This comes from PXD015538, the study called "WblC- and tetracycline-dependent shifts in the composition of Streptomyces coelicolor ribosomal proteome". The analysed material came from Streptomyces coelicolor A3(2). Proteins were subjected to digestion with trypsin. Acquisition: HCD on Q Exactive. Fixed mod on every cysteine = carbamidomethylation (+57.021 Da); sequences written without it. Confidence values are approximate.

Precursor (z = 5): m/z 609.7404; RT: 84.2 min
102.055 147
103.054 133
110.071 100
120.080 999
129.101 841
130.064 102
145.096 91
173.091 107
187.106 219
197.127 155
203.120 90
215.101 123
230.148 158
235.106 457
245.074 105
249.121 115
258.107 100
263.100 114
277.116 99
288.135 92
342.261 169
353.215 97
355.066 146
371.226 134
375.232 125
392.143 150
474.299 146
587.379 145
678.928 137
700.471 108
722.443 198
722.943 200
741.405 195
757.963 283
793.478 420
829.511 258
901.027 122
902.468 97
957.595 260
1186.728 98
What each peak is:
102.055  imm(E)
120.080  imm(F)
187.106  internal DV-CO
215.101  internal DV
230.148  internal TK
235.106  internal DF-CO
245.074  internal ED
249.121  internal FE-CO
258.107  internal EQ
263.100  internal DF
277.116  internal FE
353.215  b3-H2O
371.226  b3
375.232  y3
392.143  internal DFE
474.299  y4
587.379  y5
678.928  y12^2+
700.471  y6
722.443  y13^2+
722.943  y13^2+ 13C
741.405  b6
757.963  y14^2+
793.478  y15^2+
829.511  y7
957.595  y8
1186.728  y10
Best candidate: LKELEQIDFEDVAASGLTKKELLVLSR
Assignment confidence: firm
Molecular formula: C136H230N34O44; Calculated mass: 3043.6805 Da; Error: -4.9 ppm; Matched intensity: 71%; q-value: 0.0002; Taxon: Streptomyces coelicolor; Residues whose order the peaks leave open: L1-E3, L4-Q6, I7-V12, G16-L17, T18-K19, L25-R27